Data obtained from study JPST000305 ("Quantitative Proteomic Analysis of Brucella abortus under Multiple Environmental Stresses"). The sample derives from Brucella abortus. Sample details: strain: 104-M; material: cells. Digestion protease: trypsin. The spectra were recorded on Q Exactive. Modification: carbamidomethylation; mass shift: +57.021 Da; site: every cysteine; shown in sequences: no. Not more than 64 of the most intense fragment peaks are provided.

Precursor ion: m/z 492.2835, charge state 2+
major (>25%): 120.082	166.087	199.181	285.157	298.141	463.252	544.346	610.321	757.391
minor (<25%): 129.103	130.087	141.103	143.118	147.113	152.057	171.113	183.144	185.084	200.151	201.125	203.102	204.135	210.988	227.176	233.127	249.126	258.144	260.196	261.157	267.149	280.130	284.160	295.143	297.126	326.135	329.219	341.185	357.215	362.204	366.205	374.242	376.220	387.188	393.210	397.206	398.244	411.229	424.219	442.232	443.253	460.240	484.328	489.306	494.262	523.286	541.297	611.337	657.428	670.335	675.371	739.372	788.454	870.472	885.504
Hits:
* LLFFTTGGK	0.99
Mods: none | Molecular formula: C48H74N10O12 | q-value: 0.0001 | Protein match: DNA topoisomerase 4 subunit A (parC, Q57DZ5) | Residues: 583-591 | Residues whose order the peaks leave open: none
Ions assigned: y1 147.113; y2 204.135; y3 261.157; y4 362.204; y5 463.252; y6 610.321; y7 757.391; y8 870.472; b2 227.176; b3 374.242; y1-H2O 129.103; y1-NH3 130.087; y7-H2O 739.372; a2 199.181; internal TT 203.102; internal FT 249.126; internal FF-CO 267.149; internal FF 295.143; imm F 120.082